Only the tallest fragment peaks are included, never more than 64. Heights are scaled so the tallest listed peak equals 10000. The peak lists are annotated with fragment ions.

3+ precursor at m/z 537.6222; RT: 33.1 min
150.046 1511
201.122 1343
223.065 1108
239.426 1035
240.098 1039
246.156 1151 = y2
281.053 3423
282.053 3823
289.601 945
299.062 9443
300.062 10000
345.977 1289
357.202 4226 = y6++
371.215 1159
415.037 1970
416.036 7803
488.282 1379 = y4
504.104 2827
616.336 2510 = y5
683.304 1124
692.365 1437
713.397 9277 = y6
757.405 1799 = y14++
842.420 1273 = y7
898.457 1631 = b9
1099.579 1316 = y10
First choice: PTGQKGTVEPQLEAR
Reliability: confident
Mods: none
Precursor mass error: +1.5 ppm
Explained intensity: 32%
Protein: Filamin-A (Flna, Q8BTM8)
Location: 423-437
Protein's organism: Mus musculus
Measured neutral mass: 1609.845 Da
Peptide ends: one end was not made by the enzyme

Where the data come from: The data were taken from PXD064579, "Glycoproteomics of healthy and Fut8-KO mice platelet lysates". Species sampled: Mus musculus. Platelet lysate proteins reduced, alkylated, trypsin digested, desalted on R3-C18 SPE, glycopeptides enriched by ZIC-HILIC-C8 SPE; nanoLC C18 75 min gradient, Orbitrap Exploris 480 positive mode DDA top10 HCD. Sample conditions: material: platelet lysate; extract: HILIC glycopeptide enrichment of tryptic peptides. The proteins were cleaved with trypsin. Setup: Orbitrap Exploris 480, HCD.